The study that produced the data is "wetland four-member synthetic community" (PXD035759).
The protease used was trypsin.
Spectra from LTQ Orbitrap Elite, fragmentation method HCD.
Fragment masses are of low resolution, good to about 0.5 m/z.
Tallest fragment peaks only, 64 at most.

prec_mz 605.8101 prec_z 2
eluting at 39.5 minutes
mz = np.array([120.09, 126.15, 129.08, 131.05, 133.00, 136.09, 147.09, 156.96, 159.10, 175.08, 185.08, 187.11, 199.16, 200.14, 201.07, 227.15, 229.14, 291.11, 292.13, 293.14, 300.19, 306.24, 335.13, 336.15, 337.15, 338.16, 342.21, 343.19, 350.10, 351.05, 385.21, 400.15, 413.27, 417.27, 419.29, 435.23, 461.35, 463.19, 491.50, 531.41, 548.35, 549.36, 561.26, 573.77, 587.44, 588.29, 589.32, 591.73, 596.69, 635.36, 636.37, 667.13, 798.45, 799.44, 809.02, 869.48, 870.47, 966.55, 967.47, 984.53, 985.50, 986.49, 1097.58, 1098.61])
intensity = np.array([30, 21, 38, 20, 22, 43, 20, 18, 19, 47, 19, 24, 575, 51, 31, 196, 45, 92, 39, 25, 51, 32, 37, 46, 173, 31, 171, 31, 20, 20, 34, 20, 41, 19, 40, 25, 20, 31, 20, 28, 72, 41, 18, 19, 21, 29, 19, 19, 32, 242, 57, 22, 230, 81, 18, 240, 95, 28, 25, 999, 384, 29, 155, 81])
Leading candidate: ILDAYSEIMR
P(correct): 0.99
Modified residues: none
Molecular formula: C53H87N13O17S
Share of listed intensity explained: 74%
Bonds covered: 9 of 9
Species: Ruminiclostridium cellulolyticum
Measured neutral mass: 1209.606 Da
Order taken from the database: none
Ion assignments:
136.09: immonium Y
175.08: y1
199.16: a2
227.15: b2
306.24: y2
342.21: b3
385.21: a4
413.27: b4
419.29: y3
435.23: y7++
548.35: y4
635.36: y5
636.37: y5 isotope
798.45: y6
799.44: y6 isotope
869.48: y7
870.47: y7 isotope
966.55: y8-H2O
984.53: y8
985.50: y8 isotope
1097.58: y9
1098.61: y9 isotope